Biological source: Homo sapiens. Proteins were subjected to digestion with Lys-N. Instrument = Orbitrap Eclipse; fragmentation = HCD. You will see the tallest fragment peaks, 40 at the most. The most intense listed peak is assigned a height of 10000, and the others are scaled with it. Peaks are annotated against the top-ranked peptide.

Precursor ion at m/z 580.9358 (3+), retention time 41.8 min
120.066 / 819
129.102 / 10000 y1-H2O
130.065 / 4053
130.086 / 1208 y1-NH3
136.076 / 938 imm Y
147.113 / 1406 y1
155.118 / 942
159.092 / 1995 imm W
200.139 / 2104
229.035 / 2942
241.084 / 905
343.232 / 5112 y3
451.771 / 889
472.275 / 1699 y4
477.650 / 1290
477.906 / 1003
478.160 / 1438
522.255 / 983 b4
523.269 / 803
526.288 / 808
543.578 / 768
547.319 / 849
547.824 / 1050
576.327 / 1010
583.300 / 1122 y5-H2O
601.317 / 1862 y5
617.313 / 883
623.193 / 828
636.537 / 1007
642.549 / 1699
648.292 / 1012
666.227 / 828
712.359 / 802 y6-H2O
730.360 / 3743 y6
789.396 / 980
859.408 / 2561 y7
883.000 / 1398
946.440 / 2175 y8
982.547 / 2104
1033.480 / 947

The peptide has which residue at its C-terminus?
Lysine (K).

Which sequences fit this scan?
1. KTYEWSSEEEEPVK	0.99

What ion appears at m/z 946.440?
mz=946.440; ion=y8; description=the last 8 residues (SEEEEPVK), charge 1+

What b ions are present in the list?
b4.

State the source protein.
Atlastin-1 (ATL1, Q8WXF7), residues 17 to 30.